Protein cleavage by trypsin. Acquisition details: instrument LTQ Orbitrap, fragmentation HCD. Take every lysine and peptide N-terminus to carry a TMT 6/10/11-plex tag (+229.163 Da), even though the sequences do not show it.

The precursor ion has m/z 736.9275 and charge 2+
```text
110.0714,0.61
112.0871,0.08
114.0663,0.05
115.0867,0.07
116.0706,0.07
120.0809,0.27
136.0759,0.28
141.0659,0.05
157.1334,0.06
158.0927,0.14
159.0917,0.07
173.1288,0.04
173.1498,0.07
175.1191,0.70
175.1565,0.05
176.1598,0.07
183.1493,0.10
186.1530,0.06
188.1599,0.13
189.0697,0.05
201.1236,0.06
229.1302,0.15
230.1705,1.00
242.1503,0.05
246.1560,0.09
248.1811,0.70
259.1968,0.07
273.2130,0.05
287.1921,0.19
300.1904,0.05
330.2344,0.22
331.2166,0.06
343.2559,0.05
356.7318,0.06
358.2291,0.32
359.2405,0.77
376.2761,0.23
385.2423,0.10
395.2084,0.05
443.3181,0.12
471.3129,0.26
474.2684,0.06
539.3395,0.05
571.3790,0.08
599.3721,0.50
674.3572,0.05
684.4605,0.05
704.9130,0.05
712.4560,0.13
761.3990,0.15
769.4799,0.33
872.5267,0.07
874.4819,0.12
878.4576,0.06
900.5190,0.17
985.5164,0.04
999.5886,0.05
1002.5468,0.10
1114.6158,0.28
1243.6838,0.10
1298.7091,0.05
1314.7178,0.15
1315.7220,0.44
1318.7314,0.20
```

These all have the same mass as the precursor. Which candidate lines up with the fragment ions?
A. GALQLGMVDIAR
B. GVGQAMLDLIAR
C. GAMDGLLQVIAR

A, peptide GALQLGMVDIAR. Looking at matched b and y ions, we get 16 for A, 6 for B and 7 for C.

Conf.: high, 99%
Fragment assignments:
| m/z | ion |
|---|---|
| 112.0871 | Imm-R-NH3 |
| 158.0927 | y1-NH3 |
| 175.1191 | y1 |
| 189.0697 | internal-GM |
| 229.1302 | y2-NH3 |
| 230.1705 | intact tag |
| 242.1503 | internal-LQ |
| 246.1560 | y2 |
| 259.1968 | a1 |
| 287.1921 | b1 |
| 330.2344 | a2 |
| 358.2291 | b2 |
| 359.2405 | y3 |
| 443.3181 | a3 |
| 471.3129 | b3 |
| 474.2684 | y4 |
| 571.3790 | a4 |
| 599.3721 | b4 |
| 684.4605 | a5 |
| 712.4560 | b5 |
| 761.3990 | y7 |
| 769.4799 | b6 |
| 872.5267 | a7 |
| 874.4819 | y8 |
| 900.5190 | b7 |
| 985.5164 | y9-NH3 |
| 999.5886 | b8 |
| 1002.5468 | y9 |
| 1114.6158 | b9 |